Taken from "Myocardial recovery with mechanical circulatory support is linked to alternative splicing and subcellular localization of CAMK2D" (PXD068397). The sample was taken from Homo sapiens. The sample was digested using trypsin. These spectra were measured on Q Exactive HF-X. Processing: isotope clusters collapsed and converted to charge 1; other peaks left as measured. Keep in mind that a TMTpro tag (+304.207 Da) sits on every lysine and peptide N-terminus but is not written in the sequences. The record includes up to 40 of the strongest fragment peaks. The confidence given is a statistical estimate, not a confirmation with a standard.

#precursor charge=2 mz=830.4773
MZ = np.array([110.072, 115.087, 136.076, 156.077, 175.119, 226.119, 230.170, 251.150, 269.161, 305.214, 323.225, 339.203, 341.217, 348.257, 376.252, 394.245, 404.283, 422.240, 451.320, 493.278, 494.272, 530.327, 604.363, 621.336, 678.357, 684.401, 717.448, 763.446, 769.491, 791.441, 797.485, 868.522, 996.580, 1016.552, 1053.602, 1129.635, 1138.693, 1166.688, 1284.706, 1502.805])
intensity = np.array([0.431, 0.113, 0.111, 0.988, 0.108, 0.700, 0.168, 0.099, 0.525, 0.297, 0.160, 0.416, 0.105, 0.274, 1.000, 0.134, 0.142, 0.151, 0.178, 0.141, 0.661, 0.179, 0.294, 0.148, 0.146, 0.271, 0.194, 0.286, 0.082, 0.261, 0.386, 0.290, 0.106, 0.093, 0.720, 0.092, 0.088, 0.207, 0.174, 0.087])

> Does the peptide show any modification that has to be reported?
No.

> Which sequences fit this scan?
* APGPGLAQGLPQLH 0.99

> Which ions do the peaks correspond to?
156.077  y1
269.161  y2
494.272  y4
1284.706  y13
376.252  b1
530.327  b3
684.401  b5
797.485  b6
868.522  b7
996.580  b8
1053.602  b9
1166.688  b10
251.150  y2-H2O
1016.552  y10-NH3
348.257  a1
769.491  a6
1138.693  a10
226.119  internal PQ
339.203  internal LPQ
422.240  internal PGPGL
493.278  internal PGPGLA
110.072  immonium H
305.214  intact tag